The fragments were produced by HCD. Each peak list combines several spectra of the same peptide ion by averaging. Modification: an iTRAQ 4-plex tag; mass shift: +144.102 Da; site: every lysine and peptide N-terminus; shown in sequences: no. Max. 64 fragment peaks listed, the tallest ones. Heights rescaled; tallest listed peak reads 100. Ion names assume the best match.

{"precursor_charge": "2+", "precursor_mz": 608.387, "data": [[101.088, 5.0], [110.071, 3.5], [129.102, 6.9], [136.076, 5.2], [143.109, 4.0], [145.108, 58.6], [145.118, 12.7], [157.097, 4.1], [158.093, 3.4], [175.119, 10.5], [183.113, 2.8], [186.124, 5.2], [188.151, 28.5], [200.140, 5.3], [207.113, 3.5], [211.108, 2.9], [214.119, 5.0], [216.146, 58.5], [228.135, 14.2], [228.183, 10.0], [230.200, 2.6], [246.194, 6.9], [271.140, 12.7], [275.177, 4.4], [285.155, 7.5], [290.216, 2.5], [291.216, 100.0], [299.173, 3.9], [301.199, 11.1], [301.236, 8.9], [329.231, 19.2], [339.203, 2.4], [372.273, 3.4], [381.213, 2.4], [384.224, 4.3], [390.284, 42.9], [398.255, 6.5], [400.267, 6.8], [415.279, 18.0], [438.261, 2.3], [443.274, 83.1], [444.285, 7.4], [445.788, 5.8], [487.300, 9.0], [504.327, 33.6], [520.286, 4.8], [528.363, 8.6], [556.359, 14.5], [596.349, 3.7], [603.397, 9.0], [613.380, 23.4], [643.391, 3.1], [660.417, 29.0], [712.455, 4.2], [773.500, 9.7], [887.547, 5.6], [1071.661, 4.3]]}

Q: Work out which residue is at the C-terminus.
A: Lysine, K.

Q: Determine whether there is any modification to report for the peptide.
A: Negative.

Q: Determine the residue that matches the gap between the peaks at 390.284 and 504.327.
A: Subtraction gives 114.043, which matches the residue mass of asparagine (N) (114.043).

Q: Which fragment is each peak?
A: 291.216 is y1 +K | 390.284 is y2 +V | 504.327 is y3 +N | 603.397 is y4 +V | 660.417 is y5 +G | 773.500 is y6 +L | 887.547 is y7 +N | 216.146 is b1 +A | 329.231 is b2 +L | 443.274 is b3 +N | 556.359 is b4 +L | 613.380 is b5 +G | 712.455 is b6 +V | 372.273 is y2-H2O | 487.300 is y3-NH3 | 643.391 is y5-NH3 | 596.349 is b5-NH3 | 188.151 is a1 | 301.236 is a2 | 415.279 is a3 | 528.363 is a4 | 129.102 is int GV-CO | 157.097 is int GV | 186.124 is int VN-CO | 200.140 is int LN-CO | 214.119 is int VN | 228.135 is int LN | 271.140 is int GVN | 285.155 is int NLG | 384.224 is int NLGV | 145.108 is cleaved tag | 444.285 is b3 isotope

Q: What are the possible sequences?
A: {"ALNLGVNVK": 0.99}